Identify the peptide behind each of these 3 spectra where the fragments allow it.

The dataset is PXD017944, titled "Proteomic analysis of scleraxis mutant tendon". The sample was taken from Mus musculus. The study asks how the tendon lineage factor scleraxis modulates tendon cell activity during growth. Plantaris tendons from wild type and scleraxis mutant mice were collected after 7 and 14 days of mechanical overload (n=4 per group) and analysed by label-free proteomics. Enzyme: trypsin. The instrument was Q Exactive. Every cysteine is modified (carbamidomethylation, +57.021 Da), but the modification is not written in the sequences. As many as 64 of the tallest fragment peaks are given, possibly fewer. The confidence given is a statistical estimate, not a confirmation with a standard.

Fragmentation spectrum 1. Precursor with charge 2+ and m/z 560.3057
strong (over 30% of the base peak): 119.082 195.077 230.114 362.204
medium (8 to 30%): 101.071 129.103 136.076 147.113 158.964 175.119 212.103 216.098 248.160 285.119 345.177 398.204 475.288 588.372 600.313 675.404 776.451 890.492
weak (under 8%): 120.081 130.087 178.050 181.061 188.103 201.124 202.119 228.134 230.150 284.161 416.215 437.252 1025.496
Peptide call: TQNTSLINTK (very strong)
Formula: C46H82N14O18 | Calculated mass: 1118.5932 Da | Precursor mass error: +3.3 ppm | Stretches of unproven order: T1-Q2
Identified fragments:
b2 230.11
y3 362.20
y4 475.29
y1 147.11
y2 248.16
y1-H2O 129.10
y8 890.49
imm(Q) 101.07
y6 675.40
y5 588.37
b2-H2O 212.10
y7 776.45
y3-NH3 345.18
NTSL internal 416.22
y1-NH3 130.09
y2-H2O 230.15
a2 202.12

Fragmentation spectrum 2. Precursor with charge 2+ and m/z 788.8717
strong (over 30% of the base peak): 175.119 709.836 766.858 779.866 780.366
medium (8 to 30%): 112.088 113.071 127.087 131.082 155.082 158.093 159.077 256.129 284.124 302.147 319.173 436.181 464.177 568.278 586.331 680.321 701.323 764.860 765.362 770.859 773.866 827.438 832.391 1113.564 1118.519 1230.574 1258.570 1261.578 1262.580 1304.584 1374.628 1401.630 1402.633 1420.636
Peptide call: GTPGESGAAGPSGPIGSR, carrying a sodium ion in place of a proton (+21.982 Da) at an undetermined site (weak)
Identified fragments:
y1 175.12
precursor-H2O 2+ M+1 780.37
precursor-H2O 2+ 779.87
y16 2+ 709.84
y1-NH3 158.09
PG internal 155.08
imm(R-NH3) 112.09
b17 1402.63
b5 464.18
y3 319.17
y16-NH3 2+ 701.32
y13 1113.56
a15 1230.57
a2 131.08
y3-NH3 302.15
a17 1374.63
b2 159.08
a5 436.18
y15-NH3 1304.58
y16-NH3 1401.63
PG-CO internal 127.09
y6 586.33
y9 827.44
b15 1258.57
b3 256.13

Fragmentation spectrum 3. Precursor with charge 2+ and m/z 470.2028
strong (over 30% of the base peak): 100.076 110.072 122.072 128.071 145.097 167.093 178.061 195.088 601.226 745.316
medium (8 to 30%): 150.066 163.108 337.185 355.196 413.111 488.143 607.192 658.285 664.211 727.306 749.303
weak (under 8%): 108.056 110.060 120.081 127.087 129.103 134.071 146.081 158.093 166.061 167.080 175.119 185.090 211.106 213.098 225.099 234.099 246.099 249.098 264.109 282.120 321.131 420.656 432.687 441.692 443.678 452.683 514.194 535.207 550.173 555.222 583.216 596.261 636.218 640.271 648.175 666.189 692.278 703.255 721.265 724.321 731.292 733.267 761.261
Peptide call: GHSGM[Oxidation]DGLK with a sodium ion in place of a proton (+21.982 Da); the site is not settled (very weak)
Identified fragments:
b2 195.09
imm(H) 110.07
a2 167.09
y7 745.32
y7-H2O 727.31
y6 658.29
b3 282.12
b3-H2O 264.11
y6-H2O 640.27
y1-H2O 129.10
y8 2+ 441.69
b4-H2O 321.13
y8-H2O 2+ 432.69